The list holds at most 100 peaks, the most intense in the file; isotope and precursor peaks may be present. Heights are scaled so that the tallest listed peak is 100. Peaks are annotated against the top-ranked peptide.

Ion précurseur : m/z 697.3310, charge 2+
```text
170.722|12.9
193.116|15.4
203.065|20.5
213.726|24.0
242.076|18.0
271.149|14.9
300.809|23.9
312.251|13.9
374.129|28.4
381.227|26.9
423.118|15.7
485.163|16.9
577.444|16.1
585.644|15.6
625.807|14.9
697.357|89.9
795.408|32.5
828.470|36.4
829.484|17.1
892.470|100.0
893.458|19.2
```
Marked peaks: 381.227 y3 +PHK, 795.408 y7, 892.470 y8 +P, 203.065 b2 +DS, 374.129 b4 +GN, 828.470 y8-CH4SO, 242.076 b3-H2O, 485.163 b5-NH3
Best hit: DSGNQPPAM(ox)VPHK
Assignment confidence: fairly confident, 90%
Calculated monoisotopic mass: 1392.6456 Da; Precursor mass error: +1.3 ppm; Bonds covered: 5 of 12; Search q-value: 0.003; Protein match: Glutathione S-transferase kappa 1 (Gstk1, P24473); Protein positions: 50-62; Organism: Rattus norvegicus

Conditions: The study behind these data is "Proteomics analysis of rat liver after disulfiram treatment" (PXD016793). The sample material stems from Rattus norvegicus. Recorded for this sample: strain: Sprague-Dawley; material: liver; treatment: disulfiram; dose: 100 mg/kg body weight; medium: standard diet; time: 12 weeks. Proteins were proteolysed with trypsin. Fragment spectra were generated by HCD and measured on Q Exactive.